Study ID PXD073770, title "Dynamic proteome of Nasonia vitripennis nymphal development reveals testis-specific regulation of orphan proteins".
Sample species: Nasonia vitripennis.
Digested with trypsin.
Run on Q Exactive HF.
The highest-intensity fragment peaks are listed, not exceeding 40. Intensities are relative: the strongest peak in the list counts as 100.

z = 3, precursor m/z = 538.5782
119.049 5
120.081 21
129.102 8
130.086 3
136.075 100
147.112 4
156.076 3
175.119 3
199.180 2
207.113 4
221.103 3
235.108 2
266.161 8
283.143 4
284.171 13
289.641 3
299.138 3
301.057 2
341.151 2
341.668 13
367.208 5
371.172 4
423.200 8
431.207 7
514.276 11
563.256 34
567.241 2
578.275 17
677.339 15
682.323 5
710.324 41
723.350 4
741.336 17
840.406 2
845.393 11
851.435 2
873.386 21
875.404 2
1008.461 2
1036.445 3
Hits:
  SFRGDFYYFM(ox)HK | 99%
Modifications: oxidation on M10; Share of listed intensity explained: 85%; Backbone bonds with an ion: 8 of 11; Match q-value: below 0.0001; Residues whose order the peaks leave open: S1-F2, R3-D5
Fragment matches: Y immonium at 136.075, b6 at 710.324, b5 at 563.256, b7 at 873.386, F immonium at 120.081, y5 at 741.336, y4 at 578.275, y5-64 at 677.339, y2 at 284.171, a7 at 845.393, y4-64 at 514.276, y1-18 at 129.102, y2-18 at 266.161, y3 at 431.207, y3-64 at 367.208, y1 at 147.112, y5^2 at 371.172, a2 at 207.113, b8 at 1036.445, y1-17 at 130.086, y4^2 at 289.641, a8 at 1008.461, y6-64 at 840.406, b2 at 235.108